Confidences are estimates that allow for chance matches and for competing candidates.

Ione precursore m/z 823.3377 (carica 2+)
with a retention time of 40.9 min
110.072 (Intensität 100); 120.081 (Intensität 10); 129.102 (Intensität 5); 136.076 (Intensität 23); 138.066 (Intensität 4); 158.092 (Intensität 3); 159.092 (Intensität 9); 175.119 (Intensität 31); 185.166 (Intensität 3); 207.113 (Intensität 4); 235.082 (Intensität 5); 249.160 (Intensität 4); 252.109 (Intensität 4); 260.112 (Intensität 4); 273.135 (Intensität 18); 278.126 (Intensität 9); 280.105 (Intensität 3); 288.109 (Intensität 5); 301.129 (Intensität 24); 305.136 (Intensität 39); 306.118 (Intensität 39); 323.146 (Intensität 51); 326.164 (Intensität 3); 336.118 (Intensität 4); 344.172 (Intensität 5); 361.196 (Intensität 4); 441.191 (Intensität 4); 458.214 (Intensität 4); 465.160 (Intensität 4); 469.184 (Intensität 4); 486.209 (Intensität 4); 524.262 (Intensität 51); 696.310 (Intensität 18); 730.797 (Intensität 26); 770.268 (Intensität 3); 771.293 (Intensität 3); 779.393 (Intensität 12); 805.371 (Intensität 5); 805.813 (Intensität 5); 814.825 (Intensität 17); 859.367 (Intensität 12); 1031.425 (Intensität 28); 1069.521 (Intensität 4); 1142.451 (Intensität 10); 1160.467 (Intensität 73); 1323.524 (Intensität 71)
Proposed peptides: {"ANHYED[+57.0215]YGDYWR": "leaning, 75%", "anything else": "doubtful, 25%"}
Marked peaks: y1 +R 175.119 | y2 +W 361.196 | y3 +Y 524.262 | y5 +GD 696.310 | y6 +Y 859.367 | y7 +D[+57.0215] 1031.425 | y8 +E 1160.467 | y9 +Y 1323.524 | y10^2+ +H 730.797 | b3 +ANH 323.146 | b4 +Y 486.209 | y2-NH3 344.172 | y8-H2O 1142.451 | b3-H2O 305.136 | b3-NH3 306.118 | b4-NH3 469.184 | b6-NH3 770.268 | a2 158.092 | a4 458.214 | precursor-NH3^2+ 814.825 | internal-NH 252.109 | internal-HY-CO 273.135 | internal-HY 301.129 | internal-D[+57.0215]Y 336.118 | internal-YED[+57.0215] 465.160 | imm H 110.072 | imm Y 136.076 | imm W 159.092

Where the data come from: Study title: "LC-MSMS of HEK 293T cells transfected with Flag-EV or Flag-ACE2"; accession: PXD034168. Derived from Homo sapiens. Sample details: strain: HEK293T; material: cell lysate; genotype: Flag-ACE2 overexpression; treatment: bait: Flag-ACE2; extract: anti-FLAG M2 immunoprecipitation, whole gel lane. Proteolysis: trypsin. Fragment spectra were generated by HCD and measured on Q Exactive HF.